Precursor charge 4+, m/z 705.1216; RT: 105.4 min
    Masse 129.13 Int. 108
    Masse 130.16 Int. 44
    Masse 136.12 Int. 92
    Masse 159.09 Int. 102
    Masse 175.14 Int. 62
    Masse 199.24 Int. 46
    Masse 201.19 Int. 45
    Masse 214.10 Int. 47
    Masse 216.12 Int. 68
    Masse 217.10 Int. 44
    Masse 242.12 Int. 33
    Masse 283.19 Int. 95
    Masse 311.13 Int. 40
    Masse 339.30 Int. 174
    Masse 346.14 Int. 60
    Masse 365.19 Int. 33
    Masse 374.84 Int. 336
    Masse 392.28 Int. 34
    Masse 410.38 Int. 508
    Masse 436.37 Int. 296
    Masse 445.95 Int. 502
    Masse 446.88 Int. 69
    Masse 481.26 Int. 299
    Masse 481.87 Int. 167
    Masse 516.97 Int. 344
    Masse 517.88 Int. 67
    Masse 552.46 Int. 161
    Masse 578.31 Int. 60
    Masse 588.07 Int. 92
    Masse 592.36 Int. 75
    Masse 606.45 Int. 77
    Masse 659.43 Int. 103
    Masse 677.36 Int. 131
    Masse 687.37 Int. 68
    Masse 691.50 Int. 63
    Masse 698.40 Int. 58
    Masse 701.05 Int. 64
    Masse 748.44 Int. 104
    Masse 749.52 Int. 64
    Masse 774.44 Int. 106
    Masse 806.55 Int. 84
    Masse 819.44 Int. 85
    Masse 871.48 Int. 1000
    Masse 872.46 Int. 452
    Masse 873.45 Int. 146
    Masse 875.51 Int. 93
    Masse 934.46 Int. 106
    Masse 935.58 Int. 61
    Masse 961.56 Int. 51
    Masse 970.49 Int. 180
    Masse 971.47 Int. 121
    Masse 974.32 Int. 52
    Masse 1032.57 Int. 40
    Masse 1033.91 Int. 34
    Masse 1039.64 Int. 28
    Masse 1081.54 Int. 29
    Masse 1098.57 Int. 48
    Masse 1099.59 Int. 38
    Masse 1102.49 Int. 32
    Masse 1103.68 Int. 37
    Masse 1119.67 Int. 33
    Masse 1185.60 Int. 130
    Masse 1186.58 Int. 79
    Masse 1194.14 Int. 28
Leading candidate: (+42.01)-AKPPAVAAAAAAAASEELSQVPDEELLR [0.99]
Chemical formula: C122H201N33O43
Mass error: +0.6 ppm
Bond coverage: 18 of 27
Source protein: Coiled-coil domain-containing protein 85C (Ccdc85c, E9Q6B2)
Location: 2-29
Organism: Mus musculus
Precursor neutral mass: 2816.457 Da
Peaks accounted for:
871.48  y7
410.38  b9++
445.95  b10++
872.46  y7 isotope
516.97  b12++
374.84  b8++
481.26  b11++
436.37  b4 or y7++
970.49  y8
339.30  b3 or b7++
552.46  b13++
677.36  b7
1185.60  y10
971.47  y8 isotope
774.44  y6
748.44  b8
659.43  y5
588.07  b14++
819.44  b9
1186.58  y10 isotope
606.45  b6
749.52  b8 isotope
175.14  y1
961.56  b11
1098.57  y9
214.10  a2
201.19  y3++
1032.57  b12
1099.59  y9 isotope
1103.68  b13
242.12  b2
1081.54  y9-NH3

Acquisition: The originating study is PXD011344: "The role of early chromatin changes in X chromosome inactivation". Organism of origin: Mus musculus. Experimental condition: strain: TX1072 female embryonic stem cell line or derived clone; material: embryonic stem cell nuclear extract; extract: anti-FLAG immunoprecipitation, on-bead digest. The sample was digested using trypsin. Instrument and fragmentation method: Orbitrap Fusion, HCD. Low-resolution MS/MS; allow 0.5 m/z on fragment masses.